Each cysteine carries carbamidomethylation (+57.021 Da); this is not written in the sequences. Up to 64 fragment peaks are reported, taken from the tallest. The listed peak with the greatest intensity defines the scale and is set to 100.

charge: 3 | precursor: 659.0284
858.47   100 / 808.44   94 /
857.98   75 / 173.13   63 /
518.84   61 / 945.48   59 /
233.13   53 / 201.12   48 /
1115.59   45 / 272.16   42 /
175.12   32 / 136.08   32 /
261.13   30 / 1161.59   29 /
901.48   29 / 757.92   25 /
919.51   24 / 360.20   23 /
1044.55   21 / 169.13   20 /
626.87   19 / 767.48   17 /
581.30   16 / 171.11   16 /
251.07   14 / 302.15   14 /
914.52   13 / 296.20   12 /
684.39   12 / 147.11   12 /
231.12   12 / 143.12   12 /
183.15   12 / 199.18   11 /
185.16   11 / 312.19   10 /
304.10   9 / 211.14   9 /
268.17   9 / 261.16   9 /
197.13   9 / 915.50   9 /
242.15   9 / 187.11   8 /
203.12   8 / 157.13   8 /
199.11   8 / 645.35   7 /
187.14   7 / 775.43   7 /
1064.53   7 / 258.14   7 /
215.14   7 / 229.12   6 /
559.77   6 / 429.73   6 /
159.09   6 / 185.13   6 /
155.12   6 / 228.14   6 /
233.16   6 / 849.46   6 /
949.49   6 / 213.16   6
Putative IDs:
#1 M(ox)LVTFDTDLRPLPVSVR [99%]
Mods: oxidation on M1
Molecular formula: C88H147N23O26S
Theoretical neutral mass: 1974.0608 Da
Backbone bonds with an ion: 9 of 16
Neutral mass: 1974.063 Da
Fragment ions: 175.12 -> y1, 197.13 -> b2-CH4SO, 233.13 -> a2, 261.13 -> b2, 296.20 -> b3-CH4SO, 360.20 -> b3, 518.84 -> y9(2+), 626.87 -> y11(2+), 684.39 -> y12(2+), 757.92 -> y13(2+), 767.48 -> y7, 808.44 -> y14(2+), 849.46 -> y15-NH3(2+), 857.98 -> y15(2+), 914.52 -> y16(2+)

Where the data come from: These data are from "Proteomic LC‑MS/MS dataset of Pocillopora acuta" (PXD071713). The sample is from Pocillopora acuta. Sample details: material: whole larvae (pool of 10); time: stage 4 settler. Peptides were generated by digestion with trypsin. Which instrument and fragmentation? Q Exactive HF and HCD.